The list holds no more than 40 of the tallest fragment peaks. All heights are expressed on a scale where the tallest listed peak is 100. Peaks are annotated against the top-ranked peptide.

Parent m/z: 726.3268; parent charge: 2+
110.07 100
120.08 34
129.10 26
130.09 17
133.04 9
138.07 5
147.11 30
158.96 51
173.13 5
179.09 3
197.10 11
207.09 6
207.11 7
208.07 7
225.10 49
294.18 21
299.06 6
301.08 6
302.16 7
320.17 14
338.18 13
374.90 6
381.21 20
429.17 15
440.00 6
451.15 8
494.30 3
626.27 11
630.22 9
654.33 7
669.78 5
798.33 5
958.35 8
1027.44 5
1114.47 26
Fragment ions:
- Imm-H, 110.07
- Imm-F, 120.08
- y1-18, 129.10
- y1-17, 130.09
- Imm-C(cam), 133.04
- y1, 147.11
- a2, 173.13
- internal-SH-28, 197.10
- internal-SH-18, 207.09
- internal-SH, 225.10
- y2, 294.18
- b3-18, 320.17
- b3, 338.18
- y3, 381.21
- y4, 494.30
- y10^2+, 626.27
- y5, 654.33
- y11^2+, 669.78
- b7, 798.33
- b8, 958.35
- y8, 1027.44
- y9, 1114.47
ID: ISHSEEDC[Carbamidomethyl]LSFK
Probability correct: 99%
Formula: C61H94N16O23S | Calculated mass: 1450.6398 Da | Mass error: -0.5 ppm | Intensity explained: 76% | Bonds covered: 9 of 11 | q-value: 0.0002 | From protein: Complement C3 (C3, P01026) | Precursor neutral mass: 1450.639 Da | Order not fixed by the main ion series: E5-D7

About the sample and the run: Sample organism: Rattus norvegicus. Sample conditions: method: nanoLC-MS/MS, data-dependent acquisition, label-free. For digestion, trypsin was used.